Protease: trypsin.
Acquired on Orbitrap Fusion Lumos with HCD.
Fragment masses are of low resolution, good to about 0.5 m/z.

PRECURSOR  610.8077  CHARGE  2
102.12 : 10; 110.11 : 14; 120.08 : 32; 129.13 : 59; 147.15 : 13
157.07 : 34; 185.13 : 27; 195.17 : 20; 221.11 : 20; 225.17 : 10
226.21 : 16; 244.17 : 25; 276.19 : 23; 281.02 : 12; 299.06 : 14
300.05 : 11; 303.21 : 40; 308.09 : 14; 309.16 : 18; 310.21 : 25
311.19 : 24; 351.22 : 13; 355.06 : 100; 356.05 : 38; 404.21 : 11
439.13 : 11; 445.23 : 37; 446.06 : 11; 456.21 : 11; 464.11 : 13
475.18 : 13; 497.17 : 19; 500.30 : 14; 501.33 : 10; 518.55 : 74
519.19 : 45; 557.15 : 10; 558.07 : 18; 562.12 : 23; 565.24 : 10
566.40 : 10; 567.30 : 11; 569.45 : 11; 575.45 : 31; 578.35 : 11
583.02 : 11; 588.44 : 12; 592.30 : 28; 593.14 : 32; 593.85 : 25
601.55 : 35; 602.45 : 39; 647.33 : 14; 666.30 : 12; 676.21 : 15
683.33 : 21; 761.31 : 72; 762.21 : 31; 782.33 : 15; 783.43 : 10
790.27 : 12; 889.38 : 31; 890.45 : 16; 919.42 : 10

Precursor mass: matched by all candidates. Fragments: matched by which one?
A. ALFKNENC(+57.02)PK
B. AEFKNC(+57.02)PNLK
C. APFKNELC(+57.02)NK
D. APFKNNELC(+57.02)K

(A)

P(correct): 0.99
Peak labels: 147.15 (y1+), 244.17 (y2+), 404.21 (y3+), 647.33 (y5+), 761.31 (y6+), 889.38 (y7+), 445.23 (y7++), 519.19 (y8++), 575.45 (y9++), 185.13 (b2+), 129.13 (y1-H2O+), 226.21 (y2-H2O+), 500.30 (y4-H2O+), 157.07 (a2+), 601.55 (prec-H2O++), 120.08 (imm F), 762.21 (y6+ 13C), 890.45 (y7+ 13C)